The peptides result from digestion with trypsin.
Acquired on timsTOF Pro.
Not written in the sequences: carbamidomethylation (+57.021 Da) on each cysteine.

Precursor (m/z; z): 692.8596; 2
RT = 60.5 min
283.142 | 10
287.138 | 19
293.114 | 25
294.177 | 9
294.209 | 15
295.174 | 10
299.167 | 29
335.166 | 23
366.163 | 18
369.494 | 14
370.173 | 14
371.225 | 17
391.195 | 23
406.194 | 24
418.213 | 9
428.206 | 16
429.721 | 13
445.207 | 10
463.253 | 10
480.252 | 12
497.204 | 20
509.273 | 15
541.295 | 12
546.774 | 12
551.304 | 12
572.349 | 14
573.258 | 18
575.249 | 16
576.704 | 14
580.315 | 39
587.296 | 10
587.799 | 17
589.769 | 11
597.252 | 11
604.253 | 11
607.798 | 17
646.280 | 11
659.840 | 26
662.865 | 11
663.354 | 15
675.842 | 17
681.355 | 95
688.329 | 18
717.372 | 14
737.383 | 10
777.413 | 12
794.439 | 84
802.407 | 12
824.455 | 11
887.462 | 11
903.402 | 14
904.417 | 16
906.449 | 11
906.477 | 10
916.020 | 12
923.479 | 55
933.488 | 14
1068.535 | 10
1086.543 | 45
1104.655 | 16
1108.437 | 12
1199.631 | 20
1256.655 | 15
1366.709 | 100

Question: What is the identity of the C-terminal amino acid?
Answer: The residue is lysine (K).

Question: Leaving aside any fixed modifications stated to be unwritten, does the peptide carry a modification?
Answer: No modification to report.

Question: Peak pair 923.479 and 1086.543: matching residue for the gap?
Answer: It works out to 163.064, which fits tyrosine (Y) (residue mass 163.063).

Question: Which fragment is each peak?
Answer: 294.177: y2+ +FK, 509.273: y4+ +TN, 580.315: y5+ +A, 681.355: y6+ +T, 794.439: y7+ +L, 923.479: y8+ +E, 1086.543: y9+ +Y, 1199.631: y10+ +L, 1256.655: y11+ +G, 299.167: b3+ +QGL, 391.195: y3-NH3+, 663.354: y6-H2O+, 777.413: y7-NH3+, 906.449: y8-NH3+, 1068.535: y9-H2O+, 445.207: b4-NH3+, 573.258: b5-H2O+, 406.194: int LYE

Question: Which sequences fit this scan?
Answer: {"QGLYELTATNFK": "almost certain"}

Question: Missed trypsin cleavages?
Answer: Count: 0.